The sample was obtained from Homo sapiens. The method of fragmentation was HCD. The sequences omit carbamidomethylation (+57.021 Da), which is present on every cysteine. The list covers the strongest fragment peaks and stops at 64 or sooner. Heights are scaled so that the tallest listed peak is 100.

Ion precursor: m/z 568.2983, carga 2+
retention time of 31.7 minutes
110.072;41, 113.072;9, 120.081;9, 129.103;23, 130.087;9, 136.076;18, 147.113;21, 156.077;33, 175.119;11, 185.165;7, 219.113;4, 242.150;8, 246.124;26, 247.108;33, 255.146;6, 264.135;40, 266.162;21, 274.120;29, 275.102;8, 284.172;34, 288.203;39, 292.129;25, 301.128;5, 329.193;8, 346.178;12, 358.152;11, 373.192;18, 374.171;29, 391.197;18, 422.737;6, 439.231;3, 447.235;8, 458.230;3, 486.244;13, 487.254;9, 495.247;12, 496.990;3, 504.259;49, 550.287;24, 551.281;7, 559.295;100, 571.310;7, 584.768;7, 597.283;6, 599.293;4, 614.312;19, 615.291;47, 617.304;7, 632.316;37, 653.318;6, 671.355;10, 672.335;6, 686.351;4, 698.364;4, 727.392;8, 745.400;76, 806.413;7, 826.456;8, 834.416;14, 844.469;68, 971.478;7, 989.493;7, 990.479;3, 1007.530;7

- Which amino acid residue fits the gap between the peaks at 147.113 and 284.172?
  Taking the difference yields 137.059, in agreement with histidine (H), residue mass 137.059.

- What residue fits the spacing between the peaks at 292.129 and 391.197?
  Observed 99.068, residue mass 99.068, matched to valine (V).

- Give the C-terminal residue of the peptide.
  It is lysine (K).

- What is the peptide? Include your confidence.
  1. QYVIQGYHK (99%)

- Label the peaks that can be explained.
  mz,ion
110.072,immonium H
129.103,y1-H2O
130.087,y1-NH3
136.076,immonium Y
147.113,y1
242.150,internal-IQ
264.135,a2
266.162,y2-H2O
274.120,b2-H2O
275.102,b2-NH3
284.172,y2
292.129,b2
301.128,internal-YH
358.152,internal-GYH
373.192,b3-H2O
374.171,b3-NH3
391.197,b3
422.737,y7++
447.235,y3
486.244,b8-H2O++
487.254,b4-NH3
495.247,b8++
504.259,y4
559.295,p-H2O++
615.291,y5-NH3
632.316,y5
671.355,b6-H2O
672.335,b6-NH3
745.400,y6
834.416,b7-H2O
844.469,y7
971.478,b8-H2O
989.493,b8
1007.530,y8

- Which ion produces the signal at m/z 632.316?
  Ion y5 is the peak at m/z 632.316: the last 5 residues (QGYHK), charge 1+.

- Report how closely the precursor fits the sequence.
  The mass error is -0.1 ppm, as the calculated m/z is 568.2984.